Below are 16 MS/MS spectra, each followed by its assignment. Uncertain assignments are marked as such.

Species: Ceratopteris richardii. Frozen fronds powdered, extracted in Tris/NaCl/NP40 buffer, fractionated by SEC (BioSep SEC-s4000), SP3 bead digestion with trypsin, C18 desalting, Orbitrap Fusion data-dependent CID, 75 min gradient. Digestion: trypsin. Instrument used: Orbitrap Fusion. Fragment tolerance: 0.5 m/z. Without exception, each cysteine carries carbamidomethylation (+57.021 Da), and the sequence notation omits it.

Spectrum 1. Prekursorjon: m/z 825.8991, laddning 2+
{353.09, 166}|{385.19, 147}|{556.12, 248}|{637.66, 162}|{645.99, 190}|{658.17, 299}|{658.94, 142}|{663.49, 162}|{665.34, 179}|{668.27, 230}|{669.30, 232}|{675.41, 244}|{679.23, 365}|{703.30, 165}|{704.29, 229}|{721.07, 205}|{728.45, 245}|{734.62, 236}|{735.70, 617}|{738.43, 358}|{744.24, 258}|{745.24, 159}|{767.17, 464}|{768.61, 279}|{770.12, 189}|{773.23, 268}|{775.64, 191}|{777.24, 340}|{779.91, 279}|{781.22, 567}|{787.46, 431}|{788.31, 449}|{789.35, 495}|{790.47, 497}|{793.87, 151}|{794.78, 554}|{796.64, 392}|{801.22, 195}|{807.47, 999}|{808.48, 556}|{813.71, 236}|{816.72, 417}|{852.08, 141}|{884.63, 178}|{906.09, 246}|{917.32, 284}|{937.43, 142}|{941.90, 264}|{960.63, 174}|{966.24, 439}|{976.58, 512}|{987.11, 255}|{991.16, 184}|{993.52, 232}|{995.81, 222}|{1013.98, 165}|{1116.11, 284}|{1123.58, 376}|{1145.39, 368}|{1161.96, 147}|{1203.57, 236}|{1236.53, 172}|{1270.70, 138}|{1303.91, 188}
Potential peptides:
1) DLDALM(ox)LELDGTSNK	confident, 99%
Calculated monoisotopic mass: 1649.7818 Da | Matched intensity: 17% | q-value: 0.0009 | Precursor neutral mass: 1649.784 Da | Order taken from the database: L2-A4, L9-D10, G11-K15
Interpreted peaks: 976.58 is y9 | 1123.58 is y10 | 1236.53 is y11 | 768.61 is y14++ | 675.41 is b6 | 788.31 is b7 | 917.32 is b8 | 1145.39 is b10 | 816.72 is precursor-H2O++

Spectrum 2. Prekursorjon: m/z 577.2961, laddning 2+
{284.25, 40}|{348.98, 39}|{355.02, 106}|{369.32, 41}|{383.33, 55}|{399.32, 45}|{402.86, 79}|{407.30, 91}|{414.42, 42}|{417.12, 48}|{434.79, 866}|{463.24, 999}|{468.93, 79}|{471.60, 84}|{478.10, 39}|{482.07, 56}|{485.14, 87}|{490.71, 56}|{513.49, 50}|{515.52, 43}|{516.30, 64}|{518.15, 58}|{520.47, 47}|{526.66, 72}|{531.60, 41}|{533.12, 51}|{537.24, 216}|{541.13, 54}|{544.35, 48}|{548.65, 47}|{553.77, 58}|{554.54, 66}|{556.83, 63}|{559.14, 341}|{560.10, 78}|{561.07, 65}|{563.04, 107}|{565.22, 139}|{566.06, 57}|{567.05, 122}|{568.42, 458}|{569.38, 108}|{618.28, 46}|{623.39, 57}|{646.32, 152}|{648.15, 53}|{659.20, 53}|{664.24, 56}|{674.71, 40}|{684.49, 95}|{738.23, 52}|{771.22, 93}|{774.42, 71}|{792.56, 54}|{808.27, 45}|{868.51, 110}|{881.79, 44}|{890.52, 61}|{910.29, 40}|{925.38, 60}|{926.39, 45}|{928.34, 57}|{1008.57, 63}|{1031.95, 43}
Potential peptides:
1) DLGPPEQAAQK	confident, 99%
Calculated monoisotopic mass: 1152.5775 Da | Matched intensity: 44% | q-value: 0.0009 | Precursor neutral mass: 1152.578 Da | Order taken from the database: D1-L2, P5-Q7, A9-K11
Interpreted peaks: 417.12 is y4 | 771.22 is y7 | 868.51 is y8 | 434.79 is y8++ | 925.38 is y9 | 463.24 is y9++ | 383.33 is b4 | 808.27 is b8 | 399.32 is y4-H2O | 355.02 is a4 | 568.42 is precursor-H2O++ | 926.39 is y9 isotope

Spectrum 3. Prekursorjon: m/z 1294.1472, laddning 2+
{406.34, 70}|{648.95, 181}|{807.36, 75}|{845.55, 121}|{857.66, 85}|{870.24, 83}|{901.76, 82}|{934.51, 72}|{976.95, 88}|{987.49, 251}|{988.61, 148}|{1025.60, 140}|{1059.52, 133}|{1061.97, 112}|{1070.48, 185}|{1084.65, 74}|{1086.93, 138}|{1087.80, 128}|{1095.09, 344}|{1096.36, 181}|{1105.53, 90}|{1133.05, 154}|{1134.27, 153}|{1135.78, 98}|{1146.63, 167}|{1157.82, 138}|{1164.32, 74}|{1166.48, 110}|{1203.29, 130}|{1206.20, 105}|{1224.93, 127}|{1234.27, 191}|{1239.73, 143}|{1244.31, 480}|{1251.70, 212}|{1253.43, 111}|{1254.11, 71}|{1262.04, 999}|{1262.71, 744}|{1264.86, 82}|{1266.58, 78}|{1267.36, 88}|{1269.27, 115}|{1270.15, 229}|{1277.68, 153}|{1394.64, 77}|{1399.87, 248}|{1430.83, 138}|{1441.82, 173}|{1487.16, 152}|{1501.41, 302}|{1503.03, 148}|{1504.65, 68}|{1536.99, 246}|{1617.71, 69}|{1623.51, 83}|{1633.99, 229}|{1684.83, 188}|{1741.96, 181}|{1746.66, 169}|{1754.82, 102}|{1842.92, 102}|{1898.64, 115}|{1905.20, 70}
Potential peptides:
1) (ac)-M(ox)DQISISANQFHAVSTPTVDIVR	tentative, 60%
Precursor neutral mass: 2586.280 Da
Interpreted peaks: 987.49 is y9 | 1441.82 is y13 | 1754.82 is y16 | 1146.63 is b10 | 1430.83 is b12 | 1501.41 is b13 | 1277.68 is y12-NH3 | 934.51 is b17-H2O++ | 1157.82 is y11 or b21++ | 988.61 is y9 isotope

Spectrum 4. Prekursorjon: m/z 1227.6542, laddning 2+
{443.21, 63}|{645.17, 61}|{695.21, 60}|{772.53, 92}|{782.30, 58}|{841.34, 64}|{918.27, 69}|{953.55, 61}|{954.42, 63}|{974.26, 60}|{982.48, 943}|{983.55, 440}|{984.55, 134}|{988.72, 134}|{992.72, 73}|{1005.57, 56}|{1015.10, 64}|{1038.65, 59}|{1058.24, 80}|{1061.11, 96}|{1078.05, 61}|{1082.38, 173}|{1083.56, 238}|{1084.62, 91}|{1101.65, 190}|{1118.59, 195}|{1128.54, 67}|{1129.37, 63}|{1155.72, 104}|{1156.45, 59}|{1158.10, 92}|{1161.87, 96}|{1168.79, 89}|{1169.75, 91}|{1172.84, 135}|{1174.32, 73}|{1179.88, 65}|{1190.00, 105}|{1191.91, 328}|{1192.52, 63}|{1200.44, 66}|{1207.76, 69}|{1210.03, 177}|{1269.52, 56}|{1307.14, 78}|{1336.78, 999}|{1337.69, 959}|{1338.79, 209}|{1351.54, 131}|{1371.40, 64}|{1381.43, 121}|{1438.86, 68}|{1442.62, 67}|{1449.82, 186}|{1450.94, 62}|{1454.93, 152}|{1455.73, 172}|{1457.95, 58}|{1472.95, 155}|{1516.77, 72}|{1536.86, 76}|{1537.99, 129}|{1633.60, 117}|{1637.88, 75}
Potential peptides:
1) QFIADNQTSLPASVPLQSTLPAR	fairly confident, 90%
Calculated monoisotopic mass: 2453.2914 Da | Matched intensity: 49% | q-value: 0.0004 | Precursor neutral mass: 2453.294 Da | Order taken from the database: Q1-Q7, P11-A12, S13-V14, P15-L16, Q17-R23
Interpreted peaks: 772.53 is y7 | 982.48 is y9 | 1168.79 is y11 | 1336.78 is y13 | 1449.82 is y14 | 1536.86 is y15 | 1637.88 is y16 | 1005.57 is b9 | 1118.59 is b10 | 443.21 is b4-NH3 | 1101.65 is b10-NH3 | 1455.73 is b14-NH3 | 983.55 is y9 isotope | 1337.69 is y13 isotope | 1450.94 is y14 isotope

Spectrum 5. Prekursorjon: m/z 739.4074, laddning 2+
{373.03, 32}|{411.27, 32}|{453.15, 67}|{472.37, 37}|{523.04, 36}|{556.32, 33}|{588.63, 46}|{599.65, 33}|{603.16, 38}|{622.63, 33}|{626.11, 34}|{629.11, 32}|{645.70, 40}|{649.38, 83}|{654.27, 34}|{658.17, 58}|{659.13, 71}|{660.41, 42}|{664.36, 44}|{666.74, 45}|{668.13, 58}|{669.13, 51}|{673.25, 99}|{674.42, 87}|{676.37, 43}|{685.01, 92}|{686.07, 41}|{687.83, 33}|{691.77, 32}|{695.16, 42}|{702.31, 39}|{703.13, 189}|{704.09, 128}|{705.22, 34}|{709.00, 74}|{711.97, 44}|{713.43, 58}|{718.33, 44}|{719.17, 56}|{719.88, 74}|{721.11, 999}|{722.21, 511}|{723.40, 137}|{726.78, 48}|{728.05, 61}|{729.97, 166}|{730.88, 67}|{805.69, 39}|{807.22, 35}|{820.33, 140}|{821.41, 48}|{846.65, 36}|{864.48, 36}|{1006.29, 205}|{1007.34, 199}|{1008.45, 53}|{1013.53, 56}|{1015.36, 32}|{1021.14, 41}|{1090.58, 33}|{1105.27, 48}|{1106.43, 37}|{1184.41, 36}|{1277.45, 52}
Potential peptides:
1) VTGDVWFGSGIVLK	fairly confident, 90%
Calculated monoisotopic mass: 1476.7977 Da | Matched intensity: 15% | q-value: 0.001 | Precursor neutral mass: 1476.800 Da | Order taken from the database: V1-T2, G3-D4, V5-W6, G8-G10, I11-K14
Interpreted peaks: 673.25 is y7 | 820.33 is y8 | 1277.45 is y12 | 373.03 is b4 | 658.17 is b6 | 1006.29 is b10 | 729.97 is precursor-H2O++ | 821.41 is y8 isotope

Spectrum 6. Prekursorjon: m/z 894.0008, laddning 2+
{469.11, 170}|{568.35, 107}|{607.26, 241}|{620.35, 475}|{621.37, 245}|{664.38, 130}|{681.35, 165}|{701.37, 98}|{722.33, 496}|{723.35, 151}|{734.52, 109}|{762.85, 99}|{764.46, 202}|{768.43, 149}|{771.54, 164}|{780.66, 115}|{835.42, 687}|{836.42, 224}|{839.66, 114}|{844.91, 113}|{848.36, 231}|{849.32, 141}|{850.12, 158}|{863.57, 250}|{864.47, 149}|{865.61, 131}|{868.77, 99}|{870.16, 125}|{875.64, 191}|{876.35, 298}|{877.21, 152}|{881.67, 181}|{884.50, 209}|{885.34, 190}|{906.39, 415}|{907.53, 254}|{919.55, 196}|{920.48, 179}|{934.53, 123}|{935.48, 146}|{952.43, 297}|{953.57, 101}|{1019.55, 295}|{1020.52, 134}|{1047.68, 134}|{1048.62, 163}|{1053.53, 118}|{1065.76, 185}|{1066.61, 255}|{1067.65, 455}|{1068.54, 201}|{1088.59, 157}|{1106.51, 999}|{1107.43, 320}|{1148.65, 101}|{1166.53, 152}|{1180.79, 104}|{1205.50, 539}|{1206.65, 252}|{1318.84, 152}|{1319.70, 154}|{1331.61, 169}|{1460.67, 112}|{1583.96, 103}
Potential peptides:
1) INLQLVSLALDSGTGTGK	confident, 99%
Calculated monoisotopic mass: 1785.9836 Da | Matched intensity: 53% | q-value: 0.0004 | Precursor neutral mass: 1785.987 Da | Order taken from the database: I1-N2, L3-Q4, S12-T16, G17-K18
Interpreted peaks: 607.26 is y7 | 722.33 is y8 | 835.42 is y9 | 906.39 is y10 | 1019.55 is y11 | 1106.51 is y12 | 1205.50 is y13 | 780.66 is y16++ | 469.11 is b4 | 681.35 is b6 | 768.43 is b7 | 952.43 is b9 | 1065.76 is b10 | 1180.79 is b11 | 1583.96 is b16 | 664.38 is b6-NH3 | 863.57 is b8-H2O | 934.53 is b9-H2O | 935.48 is b9-NH3 | 1047.68 is b10-H2O | 1048.62 is b10-NH3 | 723.35 is y8 isotope | 836.42 is y9 isotope | 907.53 is y10 isotope | 953.57 is b9 isotope | 1020.52 is y11 isotope | 1107.43 is y12 isotope | 1206.65 is y13 isotope

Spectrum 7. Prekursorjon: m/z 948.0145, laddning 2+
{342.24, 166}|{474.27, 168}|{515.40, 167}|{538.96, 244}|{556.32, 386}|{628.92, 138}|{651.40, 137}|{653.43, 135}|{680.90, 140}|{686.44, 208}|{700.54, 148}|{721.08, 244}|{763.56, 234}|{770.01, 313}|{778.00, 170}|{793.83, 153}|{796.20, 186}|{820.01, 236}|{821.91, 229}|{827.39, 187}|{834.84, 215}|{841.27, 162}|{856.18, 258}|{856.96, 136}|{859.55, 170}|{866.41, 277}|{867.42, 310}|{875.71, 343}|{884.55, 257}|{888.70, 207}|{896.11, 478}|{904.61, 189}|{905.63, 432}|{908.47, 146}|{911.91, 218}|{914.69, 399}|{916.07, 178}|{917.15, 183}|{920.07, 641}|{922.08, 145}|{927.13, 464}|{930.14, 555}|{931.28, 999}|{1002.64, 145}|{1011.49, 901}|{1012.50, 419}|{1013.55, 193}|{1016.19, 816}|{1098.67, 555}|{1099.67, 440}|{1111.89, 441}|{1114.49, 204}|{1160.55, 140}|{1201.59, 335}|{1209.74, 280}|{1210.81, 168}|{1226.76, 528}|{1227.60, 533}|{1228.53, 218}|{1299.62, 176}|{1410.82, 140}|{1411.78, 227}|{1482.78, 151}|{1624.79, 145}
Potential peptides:
1) DAALNAIQSPLLDVGIER	fairly confident, 90%
Calculated monoisotopic mass: 1894.0160 Da | Matched intensity: 27% | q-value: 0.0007 | Precursor neutral mass: 1894.014 Da | Order taken from the database: D1-N5, L11-V14, G15-R18
Interpreted peaks: 474.27 is y4 | 914.69 is y8 | 1011.49 is y9 | 1098.67 is y10 | 1226.76 is y11 | 1410.82 is y13 | 556.32 is b6 | 884.55 is b9 | 1209.74 is y11-NH3 | 651.40 is b7-H2O | 866.41 is b9-H2O | 1012.50 is y9 isotope | 1099.67 is y10 isotope | 1210.81 is y11-NH3 isotope

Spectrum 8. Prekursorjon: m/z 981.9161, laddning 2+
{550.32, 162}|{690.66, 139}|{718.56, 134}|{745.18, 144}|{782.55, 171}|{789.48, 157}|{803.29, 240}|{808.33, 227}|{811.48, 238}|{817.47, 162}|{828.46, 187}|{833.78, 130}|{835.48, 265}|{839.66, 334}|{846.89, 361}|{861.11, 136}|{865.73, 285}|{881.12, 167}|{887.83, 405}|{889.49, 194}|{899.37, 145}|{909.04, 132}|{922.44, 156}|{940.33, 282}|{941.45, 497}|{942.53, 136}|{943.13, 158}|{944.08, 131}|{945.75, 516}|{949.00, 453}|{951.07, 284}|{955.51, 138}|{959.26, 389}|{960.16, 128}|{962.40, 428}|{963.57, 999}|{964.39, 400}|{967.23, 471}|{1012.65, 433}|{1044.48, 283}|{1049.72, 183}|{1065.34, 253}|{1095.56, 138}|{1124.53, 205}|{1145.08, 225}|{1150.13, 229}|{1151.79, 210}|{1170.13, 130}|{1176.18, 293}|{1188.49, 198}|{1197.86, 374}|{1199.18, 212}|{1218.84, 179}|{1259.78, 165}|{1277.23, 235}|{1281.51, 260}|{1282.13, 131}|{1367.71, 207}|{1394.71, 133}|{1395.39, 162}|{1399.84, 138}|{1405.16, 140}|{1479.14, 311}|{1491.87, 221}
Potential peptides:
1) AM(ox)EFTGSVVENMTMEDR	fairly confident, 90%
Calculated monoisotopic mass: 1961.8169 Da | Matched intensity: 6% | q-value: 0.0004 | Precursor neutral mass: 1961.818 Da | Order taken from the database: A1-E3, F4-T5, G6-V8, V9-N11, M12-T13, M14-R17
Interpreted peaks: 550.32 is y4 | 782.55 is y6 | 1124.53 is y9 | 1367.71 is y12 | 808.33 is y14++

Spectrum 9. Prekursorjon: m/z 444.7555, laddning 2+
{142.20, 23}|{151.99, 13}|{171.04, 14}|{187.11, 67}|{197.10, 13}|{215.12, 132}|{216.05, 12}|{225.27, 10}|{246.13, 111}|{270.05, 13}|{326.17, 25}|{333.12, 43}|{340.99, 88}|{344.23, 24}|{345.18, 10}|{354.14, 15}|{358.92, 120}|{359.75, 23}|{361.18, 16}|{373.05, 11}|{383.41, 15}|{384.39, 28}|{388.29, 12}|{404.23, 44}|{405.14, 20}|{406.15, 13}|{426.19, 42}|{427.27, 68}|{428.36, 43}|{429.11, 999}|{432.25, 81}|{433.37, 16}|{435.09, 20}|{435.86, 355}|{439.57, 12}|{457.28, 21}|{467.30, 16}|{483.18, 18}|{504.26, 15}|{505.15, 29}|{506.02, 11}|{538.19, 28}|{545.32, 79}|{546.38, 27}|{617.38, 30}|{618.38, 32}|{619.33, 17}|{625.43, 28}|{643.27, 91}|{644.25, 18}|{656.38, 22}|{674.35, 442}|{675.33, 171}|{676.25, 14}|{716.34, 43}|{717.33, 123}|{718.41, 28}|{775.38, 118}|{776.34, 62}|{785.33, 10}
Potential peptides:
1) ITEIADVK	confident, 99%
Calculated monoisotopic mass: 887.4964 Da | Matched intensity: 46% | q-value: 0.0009 | Precursor neutral mass: 887.496 Da | Order taken from the database: A5-D6, V7-K8
Interpreted peaks: 246.13 is y2 | 432.25 is y4 | 545.32 is y5 | 674.35 is y6 | 775.38 is y7 | 215.12 is b2 | 457.28 is b4 | 643.27 is b6 | 656.38 is y6-H2O | 326.17 is b3-H2O | 625.43 is b6-H2O | 187.11 is a2 | 435.86 is precursor-H2O++ | 433.37 is y4 isotope | 546.38 is y5 isotope | 644.25 is b6 isotope | 675.33 is y6 isotope | 776.34 is y7 isotope

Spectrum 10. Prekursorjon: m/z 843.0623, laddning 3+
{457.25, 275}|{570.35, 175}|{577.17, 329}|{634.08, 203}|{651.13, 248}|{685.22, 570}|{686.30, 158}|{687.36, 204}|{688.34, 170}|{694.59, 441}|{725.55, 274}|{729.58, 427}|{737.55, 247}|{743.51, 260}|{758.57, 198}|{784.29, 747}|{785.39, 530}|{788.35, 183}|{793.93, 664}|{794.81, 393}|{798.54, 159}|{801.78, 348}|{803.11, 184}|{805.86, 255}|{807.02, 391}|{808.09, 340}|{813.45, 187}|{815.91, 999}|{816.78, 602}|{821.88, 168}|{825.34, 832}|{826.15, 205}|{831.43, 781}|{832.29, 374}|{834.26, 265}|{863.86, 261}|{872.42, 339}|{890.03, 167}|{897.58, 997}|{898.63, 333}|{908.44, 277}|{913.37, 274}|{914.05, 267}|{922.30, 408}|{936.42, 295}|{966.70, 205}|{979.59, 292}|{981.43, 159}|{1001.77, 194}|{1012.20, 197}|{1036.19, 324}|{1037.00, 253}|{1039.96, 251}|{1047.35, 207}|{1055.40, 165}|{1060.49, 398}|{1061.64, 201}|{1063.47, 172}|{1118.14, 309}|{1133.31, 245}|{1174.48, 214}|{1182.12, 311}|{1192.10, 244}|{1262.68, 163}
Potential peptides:
1) M(ox)DGEKPYVTDNSNYIVDLYFK	confident, 99%
Calculated monoisotopic mass: 2526.1625 Da | Matched intensity: 37% | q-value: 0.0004 | Precursor neutral mass: 2526.165 Da | Order taken from the database: M1-D2, G3-E4, P6-V8, T9-N11, Y19-K21
Interpreted peaks: 457.25 is y3 | 570.35 is y4 | 685.22 is y5 | 784.29 is y6 | 897.58 is y7 | 1060.49 is y8 | 1174.48 is y9 | 1039.96 is y17++ | 1133.31 is y19++ | 577.17 is b5 | 936.42 is b8 | 634.08 is b11++ | 815.91 is b14++ | 872.42 is b15++ | 922.30 is b16++ | 979.59 is b17++ | 1036.19 is b18++ | 686.30 is y5 isotope | 898.63 is y7 isotope | 1061.64 is y8 isotope

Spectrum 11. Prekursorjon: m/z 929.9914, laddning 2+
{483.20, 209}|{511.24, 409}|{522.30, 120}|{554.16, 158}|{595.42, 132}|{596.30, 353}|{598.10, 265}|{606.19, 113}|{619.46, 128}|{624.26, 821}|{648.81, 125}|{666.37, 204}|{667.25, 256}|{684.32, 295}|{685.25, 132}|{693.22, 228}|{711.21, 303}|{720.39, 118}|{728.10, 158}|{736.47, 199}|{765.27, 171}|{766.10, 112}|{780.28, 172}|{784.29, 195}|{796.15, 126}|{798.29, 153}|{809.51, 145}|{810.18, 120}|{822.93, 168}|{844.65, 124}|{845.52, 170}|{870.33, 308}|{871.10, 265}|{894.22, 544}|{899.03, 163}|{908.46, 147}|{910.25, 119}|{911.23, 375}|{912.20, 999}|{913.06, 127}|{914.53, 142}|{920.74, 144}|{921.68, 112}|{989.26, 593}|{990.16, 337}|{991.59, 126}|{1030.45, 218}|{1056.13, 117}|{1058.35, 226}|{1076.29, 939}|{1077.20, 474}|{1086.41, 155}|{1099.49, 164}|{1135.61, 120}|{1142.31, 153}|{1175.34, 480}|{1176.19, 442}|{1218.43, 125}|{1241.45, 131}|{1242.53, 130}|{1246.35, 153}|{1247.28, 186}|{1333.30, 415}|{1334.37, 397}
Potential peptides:
1) VDVVISAVSGSNIDDQLK	fairly confident, 90%
Calculated monoisotopic mass: 1857.9684 Da | Matched intensity: 38% | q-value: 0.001 | Precursor neutral mass: 1857.968 Da | Order taken from the database: V1-D2, V3-I5, G10-I13, D14-K18
Interpreted peaks: 989.26 is y9 | 1076.29 is y10 | 1175.34 is y11 | 1246.35 is y12 | 1333.30 is y13 | 667.25 is y13++ | 822.93 is y16++ | 684.32 is b7 | 870.33 is b9 | 1241.45 is b13 | 1058.35 is y10-H2O | 765.27 is b8-H2O | 920.74 is precursor-H2O++ | 685.25 is b7 isotope | 990.16 is y9 isotope | 1077.20 is y10 isotope | 1176.19 is y11 isotope | 1334.37 is y13 isotope

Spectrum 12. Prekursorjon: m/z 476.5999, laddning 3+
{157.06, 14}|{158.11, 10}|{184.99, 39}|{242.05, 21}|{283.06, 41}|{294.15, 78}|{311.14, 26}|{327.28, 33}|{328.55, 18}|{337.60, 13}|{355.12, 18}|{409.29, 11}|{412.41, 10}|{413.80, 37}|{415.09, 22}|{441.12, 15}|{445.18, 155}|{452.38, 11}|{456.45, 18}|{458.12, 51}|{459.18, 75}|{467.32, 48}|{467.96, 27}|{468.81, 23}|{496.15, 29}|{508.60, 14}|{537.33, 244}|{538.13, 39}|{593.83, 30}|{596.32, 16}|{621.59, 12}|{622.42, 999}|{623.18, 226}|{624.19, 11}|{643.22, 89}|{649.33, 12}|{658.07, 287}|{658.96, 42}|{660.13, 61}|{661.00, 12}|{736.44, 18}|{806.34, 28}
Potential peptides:
1) IAGLGLNDEELKR	confident, 99%
Calculated monoisotopic mass: 1426.7780 Da | Matched intensity: 56% | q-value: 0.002 | Precursor neutral mass: 1426.778 Da | Order taken from the database: G5-R13
Interpreted peaks: 537.33 is y9++ | 593.83 is y10++ | 622.42 is y11++ | 658.07 is y12++ | 184.99 is b2 | 242.05 is b3 | 311.14 is b7-H2O++ | 327.28 is a4

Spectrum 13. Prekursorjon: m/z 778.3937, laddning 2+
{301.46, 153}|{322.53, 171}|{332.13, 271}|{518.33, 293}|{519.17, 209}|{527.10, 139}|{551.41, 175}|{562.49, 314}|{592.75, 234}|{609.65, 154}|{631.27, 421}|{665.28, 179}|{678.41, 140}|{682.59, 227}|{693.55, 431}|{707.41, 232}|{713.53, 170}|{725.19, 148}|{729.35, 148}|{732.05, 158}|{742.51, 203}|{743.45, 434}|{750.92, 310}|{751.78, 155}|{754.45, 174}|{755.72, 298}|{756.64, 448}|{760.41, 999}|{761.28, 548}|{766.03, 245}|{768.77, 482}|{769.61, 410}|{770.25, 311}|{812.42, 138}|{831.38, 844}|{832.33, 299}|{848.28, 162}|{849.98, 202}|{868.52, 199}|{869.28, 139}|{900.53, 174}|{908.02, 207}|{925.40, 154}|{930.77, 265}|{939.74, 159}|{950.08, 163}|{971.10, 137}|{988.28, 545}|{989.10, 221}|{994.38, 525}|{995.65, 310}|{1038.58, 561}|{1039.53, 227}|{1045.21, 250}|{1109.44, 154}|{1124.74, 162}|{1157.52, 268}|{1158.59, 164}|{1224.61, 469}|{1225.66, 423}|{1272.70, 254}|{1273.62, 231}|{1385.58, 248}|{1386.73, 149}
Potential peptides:
1) AVLDYYAELWNAK	confident, 99%
Calculated monoisotopic mass: 1554.7718 Da | Matched intensity: 49% | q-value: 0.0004 | Precursor neutral mass: 1554.773 Da | Order taken from the database: A1-V2, N11-K13
Interpreted peaks: 332.13 is y3 | 518.33 is y4 | 631.27 is y5 | 760.41 is y6 | 831.38 is y7 | 994.38 is y8 | 1157.52 is y9 | 1272.70 is y10 | 1385.58 is y11 | 693.55 is y11++ | 562.49 is b5 | 725.19 is b6 | 925.40 is b8 | 1038.58 is b9 | 1224.61 is b10 | 707.41 is b6-H2O | 770.25 is precursor-NH3++ | 761.28 is y6 isotope | 832.33 is y7 isotope | 1039.53 is b9 isotope | 1158.59 is y9 isotope | 1225.66 is b10 isotope | 1273.62 is y10 isotope | 1386.73 is y11 isotope

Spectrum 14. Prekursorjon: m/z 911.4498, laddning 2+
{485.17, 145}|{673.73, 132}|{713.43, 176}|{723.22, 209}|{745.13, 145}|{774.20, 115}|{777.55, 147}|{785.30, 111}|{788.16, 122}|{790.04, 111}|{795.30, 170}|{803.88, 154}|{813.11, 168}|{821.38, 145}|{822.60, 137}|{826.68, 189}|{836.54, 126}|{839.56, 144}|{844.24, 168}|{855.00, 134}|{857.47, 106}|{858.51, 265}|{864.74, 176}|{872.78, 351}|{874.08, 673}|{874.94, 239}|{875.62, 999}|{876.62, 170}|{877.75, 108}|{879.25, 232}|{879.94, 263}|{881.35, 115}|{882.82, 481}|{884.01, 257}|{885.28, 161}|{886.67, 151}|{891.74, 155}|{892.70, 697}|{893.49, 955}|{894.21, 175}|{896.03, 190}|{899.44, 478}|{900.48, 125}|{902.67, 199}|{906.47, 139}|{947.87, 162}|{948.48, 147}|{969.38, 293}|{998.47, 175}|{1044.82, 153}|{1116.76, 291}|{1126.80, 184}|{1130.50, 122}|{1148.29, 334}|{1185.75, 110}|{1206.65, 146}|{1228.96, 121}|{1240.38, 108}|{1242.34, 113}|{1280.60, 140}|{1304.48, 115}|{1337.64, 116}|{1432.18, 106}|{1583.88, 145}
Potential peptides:
1) TPQQQLQVNNSVM(ox)YR	fairly confident, 90%
Calculated monoisotopic mass: 1820.8839 Da | Matched intensity: 12% | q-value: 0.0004 | Precursor neutral mass: 1820.885 Da | Order taken from the database: T1-L6, N10-V12, M13-R15
Interpreted peaks: 485.17 is y3 | 785.30 is y6 | 899.44 is y7 | 998.47 is y8 | 1126.80 is y9 | 1337.64 is b12 | 906.47 is b8-NH3 | 902.67 is precursor-H2O++ | 900.48 is y7 isotope

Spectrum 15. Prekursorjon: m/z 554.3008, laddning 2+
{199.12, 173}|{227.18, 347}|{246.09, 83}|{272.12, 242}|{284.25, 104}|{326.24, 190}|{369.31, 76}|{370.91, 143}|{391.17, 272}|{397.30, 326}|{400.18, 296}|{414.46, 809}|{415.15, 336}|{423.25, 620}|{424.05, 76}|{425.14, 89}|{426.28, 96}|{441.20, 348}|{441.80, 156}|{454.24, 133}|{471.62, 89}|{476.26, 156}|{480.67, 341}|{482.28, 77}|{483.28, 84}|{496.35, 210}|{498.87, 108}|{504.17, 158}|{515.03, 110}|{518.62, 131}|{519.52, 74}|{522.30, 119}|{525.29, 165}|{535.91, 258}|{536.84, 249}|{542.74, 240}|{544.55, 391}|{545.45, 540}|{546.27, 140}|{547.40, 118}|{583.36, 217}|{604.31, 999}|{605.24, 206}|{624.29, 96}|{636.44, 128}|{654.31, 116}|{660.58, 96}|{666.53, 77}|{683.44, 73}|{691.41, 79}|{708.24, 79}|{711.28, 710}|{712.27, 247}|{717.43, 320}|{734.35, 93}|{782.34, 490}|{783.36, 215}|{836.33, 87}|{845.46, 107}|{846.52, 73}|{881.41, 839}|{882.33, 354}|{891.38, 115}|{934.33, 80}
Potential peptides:
1) FDQLGFKPR	confident, 99%
Calculated monoisotopic mass: 1106.5873 Da | Matched intensity: 30% | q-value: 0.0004 | Precursor neutral mass: 1106.587 Da | Order taken from the database: G5-F6, P8-R9
Interpreted peaks: 272.12 is y2 | 400.18 is y3 | 604.31 is y5 | 717.43 is y6 | 845.46 is y7 | 423.25 is y7++ | 480.67 is y8++ | 391.17 is b3 | 504.17 is b4 | 708.24 is b6 | 836.33 is b7 | 691.41 is b6-NH3 | 545.45 is precursor-H2O++ | 605.24 is y5 isotope | 846.52 is y7 isotope

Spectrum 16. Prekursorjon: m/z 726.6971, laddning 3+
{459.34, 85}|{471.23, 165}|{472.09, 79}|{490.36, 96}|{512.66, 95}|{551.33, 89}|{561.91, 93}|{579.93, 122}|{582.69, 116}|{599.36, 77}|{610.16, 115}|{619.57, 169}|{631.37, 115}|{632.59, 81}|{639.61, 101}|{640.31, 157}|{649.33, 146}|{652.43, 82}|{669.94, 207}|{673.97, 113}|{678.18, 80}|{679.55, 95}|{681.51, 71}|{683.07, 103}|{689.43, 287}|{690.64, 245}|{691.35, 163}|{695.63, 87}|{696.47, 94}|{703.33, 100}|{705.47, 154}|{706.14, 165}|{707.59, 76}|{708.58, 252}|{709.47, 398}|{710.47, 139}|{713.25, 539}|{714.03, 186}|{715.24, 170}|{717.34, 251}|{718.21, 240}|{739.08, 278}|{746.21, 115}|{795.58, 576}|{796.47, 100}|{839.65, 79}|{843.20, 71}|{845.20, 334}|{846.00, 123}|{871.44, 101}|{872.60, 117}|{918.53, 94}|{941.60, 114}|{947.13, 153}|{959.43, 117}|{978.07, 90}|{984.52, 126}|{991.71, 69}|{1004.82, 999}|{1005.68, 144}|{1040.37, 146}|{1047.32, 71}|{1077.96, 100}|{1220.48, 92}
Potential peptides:
1) VADGFVLVYHGQFDDSRPR	confident, 99%
Calculated monoisotopic mass: 2177.0654 Da | Matched intensity: 33% | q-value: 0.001 | Precursor neutral mass: 2177.069 Da | Order taken from the database: Y9-H10, Q12-F13, D14-R19
Interpreted peaks: 689.43 is y11++ | 739.08 is y12++ | 795.58 is y13++ | 845.20 is y14++ | 918.53 is y15++ | 947.13 is y16++ | 1004.82 is y17++ | 1040.37 is y18++ | 490.36 is b5 | 551.33 is b10++ | 579.93 is b11++ | 717.34 is b13++